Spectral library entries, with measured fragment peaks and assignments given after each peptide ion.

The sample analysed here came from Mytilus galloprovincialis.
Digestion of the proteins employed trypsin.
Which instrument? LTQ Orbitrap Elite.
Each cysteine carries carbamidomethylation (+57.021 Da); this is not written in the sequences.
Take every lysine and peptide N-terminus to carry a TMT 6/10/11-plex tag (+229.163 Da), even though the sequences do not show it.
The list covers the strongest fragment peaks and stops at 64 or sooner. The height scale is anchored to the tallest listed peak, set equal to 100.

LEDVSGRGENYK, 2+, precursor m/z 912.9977
173.149	4	?
186.153	3	?
188.159	6	?
230.170	64	tag ion
251.247	59	?
253.241	61	?
255.248	43	?
255.261	50	?
257.254	46	?
257.267	40	?
259.261	42	?
259.274	40	?
311.238	3	?
313.244	3	?
315.259	13	a(1)
315.264	3	?
343.254	8	b(1)
351.311	4	?
376.275	11	y(1)
444.300	3	a(2)
472.296	5	b(2)
515.335	3	?
539.337	4	y(2)
587.323	34	b(3)
653.379	7	y(3)
686.391	9	b(4)
734.361	3	?
773.418	5	b(5)
839.445	10	y(5)
840.436	3	?
881.401	4	?
904.484	7	prec-NH3++
904.974	4	?
944.522	5	?
986.536	3	b(7)
1035.530	3	y(7)-NH3
1080.523	4	?
1084.549	5	?
1122.571	5	y(8)-NH3
1139.578	3	?
1144.596	5	?
1155.561	4	b(9)-NH3
1172.594	3	b(9)
1221.636	7	y(9)-NH3
1238.663	22	y(9)
1269.599	6	?
1336.647	3	y(10)-NH3
1353.671	7	y(10)
1421.689	6	?
1450.671	3	?
1467.725	15	?
1482.709	6	?
1595.813	11	?
1625.812	4	?
1633.776	4	?
1634.782	9	?
1649.831	13	?
1651.824	9	?
1653.836	22	?
1666.859	14	?
1667.855	100	?
1669.858	27	?
1672.836	4	?
1824.984	40	prec
How sure: 0.99

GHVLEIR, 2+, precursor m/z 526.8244
110.071	19	imm(H)
115.086	7	?
116.071	8	?
158.093	20	y(1)-NH3
175.119	85	y(1)
195.087	11	?
209.140	12	internal HV-CO
212.629	5	?
213.160	7	internal VL
215.139	9	?
230.170	36	tag ion
237.135	12	internal HV
253.242	68	?
253.254	58	?
255.248	51	?
255.261	48	?
257.255	43	?
257.267	45	?
259.197	8	a(1)
259.275	58	?
266.125	7	?
270.132	8	?
271.177	20	y(2)-NH3
287.192	18	b(1)
288.203	78	y(2)
294.156	7	?
311.217	5	?
311.238	5	?
342.203	5	internal VLE
366.192	9	?
368.204	8	?
396.256	27	a(2)
417.246	7	y(3)
424.251	100	b(2)
445.789	6	?
479.266	8	?
485.260	11	?
495.324	20	a(3)
523.319	80	b(3)
530.329	15	y(4)
533.234	11	?
537.262	13	?
610.323	5	?
629.399	14	y(5)
630.369	7	?
636.403	25	b(4)
675.385	6	?
679.408	5	?
681.404	6	?
701.440	5	?
737.450	9	a(5)
765.445	35	b(5)
823.478	12	?
829.458	6	?
830.461	12	?
832.462	5	?
833.471	9	?
877.491	6	?
894.516	20	?
895.514	57	?
897.525	53	?
987.584	16	?
1052.640	24	prec
1215.628	7	?
How sure: 0.99

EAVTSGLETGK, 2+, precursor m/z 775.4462
143.118	2	?
171.113	2	?
173.150	4	?
175.156	3	?
186.153	5	?
188.159	8	?
228.098	3	?
229.167	3	?
230.170	89	tag ion
251.247	77	?
253.242	61	?
253.254	64	?
257.255	95	?
257.268	74	?
259.262	100	?
259.274	76	?
261.269	86	?
263.275	2	?
330.270	3	?
331.218	27	a(1)
351.312	6	?
358.209	2	?
359.213	56	b(1)
376.275	12	y(1)
401.167	2	?
402.255	23	a(2)
430.250	66	b(2)
433.297	20	y(2)
501.323	15	a(3)
529.318	41	b(3)
534.344	28	y(3)
586.340	4	?
602.372	4	a(4)
612.354	4	b(4)-H2O
630.365	24	b(4)
645.375	5	y(4)-H2O
663.387	13	y(4)
689.403	4	a(5)
699.385	4	b(5)-H2O
717.398	11	b(5)
753.430	2	?
756.406	4	b(6)-H2O
833.494	15	y(6)
859.509	9	a(7)
887.504	13	b(7)
920.525	21	y(7)
977.542	2	?
988.548	2	a(8)
1016.545	15	b(8)
1021.573	26	y(8)
1117.590	3	b(9)
1120.638	6	y(9)
1121.627	3	?
1174.601	2	?
1191.674	9	y(10)
1192.641	4	?
1320.702	4	?
1374.724	8	?
1376.733	2	?
1391.756	8	?
1392.760	35	?
1394.765	9	?
1396.754	3	?
1549.879	31	prec
How sure: 0.99

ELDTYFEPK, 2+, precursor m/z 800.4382
120.081	7	imm(F)
136.076	11	imm(Y)
175.119	8	?
176.160	6	?
186.153	6	?
188.160	8	?
213.087	14	?
230.170	100	tag ion
251.248	50	?
253.242	61	?
255.249	59	?
255.261	68	?
257.255	99	?
257.267	85	?
259.262	91	?
259.275	93	?
261.268	93	?
276.167	9	?
312.155	7	internal LDT-H2O
318.212	4	?
330.166	4	internal LDT
331.218	22	a(1)
345.197	12	?
359.213	28	b(1)
376.276	34	y(1)
402.217	5	?
446.244	10	?
472.298	9	b(2)
473.328	67	y(2)
531.332	4	?
559.330	14	a(3)
584.360	4	y(3)-H2O
587.324	56	b(3)
587.428	8	?
589.385	8	?
602.370	6	y(3)
637.412	5	?
658.461	4	?
660.371	5	?
670.358	6	b(4)-H2O
672.414	18	?
688.373	25	b(4)
718.427	7	?
749.436	4	y(4)
807.405	4	?
814.443	10	?
823.439	18	a(5)
835.470	7	?
851.435	24	b(5)
907.515	4	?
912.496	4	y(5)
928.413	4	?
970.499	8	?
985.510	6	?
998.500	16	b(6)
1099.540	4	?
1105.548	4	?
1127.552	10	b(7)
1128.539	4	?
1143.646	36	?
1255.618	7	?
1442.710	4	?
1444.686	6	?
1599.839	9	?
How sure: 0.99